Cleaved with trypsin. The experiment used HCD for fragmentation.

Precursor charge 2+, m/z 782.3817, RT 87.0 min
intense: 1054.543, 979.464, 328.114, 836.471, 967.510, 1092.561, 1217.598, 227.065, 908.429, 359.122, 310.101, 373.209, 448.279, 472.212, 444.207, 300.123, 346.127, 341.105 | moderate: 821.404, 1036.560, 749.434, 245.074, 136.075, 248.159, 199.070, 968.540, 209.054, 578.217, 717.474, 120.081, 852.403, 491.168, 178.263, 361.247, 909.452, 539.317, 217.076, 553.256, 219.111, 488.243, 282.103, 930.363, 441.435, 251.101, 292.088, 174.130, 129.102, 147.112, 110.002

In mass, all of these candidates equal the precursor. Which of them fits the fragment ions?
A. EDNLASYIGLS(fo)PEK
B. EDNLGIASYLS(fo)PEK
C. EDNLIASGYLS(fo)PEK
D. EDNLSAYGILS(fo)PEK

Best fit: C

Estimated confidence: 90%
Peak labels: 979.46 y9 | 1092.56 y10 | 227.07 b2-H2O | 908.43 y8 | 359.12 b3 | 373.21 y3 | 472.21 b4 | 444.21 a4 | 341.11 b3-H2O | 821.40 y7 | 245.07 b2 | 136.08 Y immonium | 488.24 y4 | 129.10 y1-H2O | 147.11 y1